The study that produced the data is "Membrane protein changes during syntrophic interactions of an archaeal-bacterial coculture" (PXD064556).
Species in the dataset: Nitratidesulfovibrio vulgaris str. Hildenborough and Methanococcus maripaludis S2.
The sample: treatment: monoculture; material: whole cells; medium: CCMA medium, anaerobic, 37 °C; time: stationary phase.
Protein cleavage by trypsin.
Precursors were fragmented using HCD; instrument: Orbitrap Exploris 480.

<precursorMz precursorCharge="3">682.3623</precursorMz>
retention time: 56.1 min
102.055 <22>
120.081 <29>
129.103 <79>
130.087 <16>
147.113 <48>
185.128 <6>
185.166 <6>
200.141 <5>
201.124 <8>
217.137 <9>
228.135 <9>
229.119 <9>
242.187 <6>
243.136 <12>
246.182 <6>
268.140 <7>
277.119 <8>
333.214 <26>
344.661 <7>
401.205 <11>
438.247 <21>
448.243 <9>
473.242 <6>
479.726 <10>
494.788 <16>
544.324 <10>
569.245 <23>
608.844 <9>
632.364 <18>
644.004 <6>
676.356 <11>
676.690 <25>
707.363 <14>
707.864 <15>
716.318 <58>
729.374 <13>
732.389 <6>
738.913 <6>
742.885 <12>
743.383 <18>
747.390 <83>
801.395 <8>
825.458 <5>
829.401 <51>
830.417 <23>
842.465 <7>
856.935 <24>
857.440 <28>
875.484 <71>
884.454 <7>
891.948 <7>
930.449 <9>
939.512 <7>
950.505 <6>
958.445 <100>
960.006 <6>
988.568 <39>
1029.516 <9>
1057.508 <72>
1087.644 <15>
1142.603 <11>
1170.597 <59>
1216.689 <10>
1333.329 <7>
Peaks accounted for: 147.113 is y1 | 246.182 is y2 | 333.214 is y3 | 448.243 is y4 | 632.364 is y6 | 747.390 is y7 | 875.484 is y8 | 438.247 is y8 2+ | 988.568 is y9 | 494.788 is y9 2+ | 1087.644 is y10 | 544.324 is y10 2+ | 1216.689 is y11 | 608.844 is y11 2+ | 268.140 is b2 | 569.245 is b4 | 716.318 is b5 | 829.401 is b6 | 958.445 is b7 | 479.726 is b7 2+ | 1057.508 is b8 | 1170.597 is b9 | 707.363 is b11 2+ | 742.885 is b12 2+ | 856.935 is b14 2+ | 129.103 is y1-H2O | 130.087 is y1-NH3 | 729.374 is y7-H2O | 891.948 is b15-NH3 2+ | 930.449 is a7 | 1029.516 is a8 | 1142.603 is a9 | 676.356 is precursor-H2O 3+ | 676.690 is precursor-NH3 3+ | 185.128 is int AL | 201.124 is int EV-CO | 229.119 is int EV | 242.187 is int LK | 243.136 is int IE | 102.055 is Imm-E | 120.081 is Imm-F | 707.864 is b11 2+ M+1 | 743.383 is b12 2+ M+1 | 857.440 is b14 2+ M+1
Rank 1: (-17.03)-QRWDFIEVLKDALDSVK
Match probability: 99%
PTMs: cyclisation to pyroglutamate on the N-terminus; Calculated monoisotopic mass: 2044.0629 Da; Precursor error: +1.0 ppm; Share of listed intensity explained: 88%; Cleavages seen: 14 of 16; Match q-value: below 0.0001; Protein match: CBS domain-containing protein (MMP1016, Q6LYH5); Residues: 361-377; Protein's organism: Methanococcus maripaludis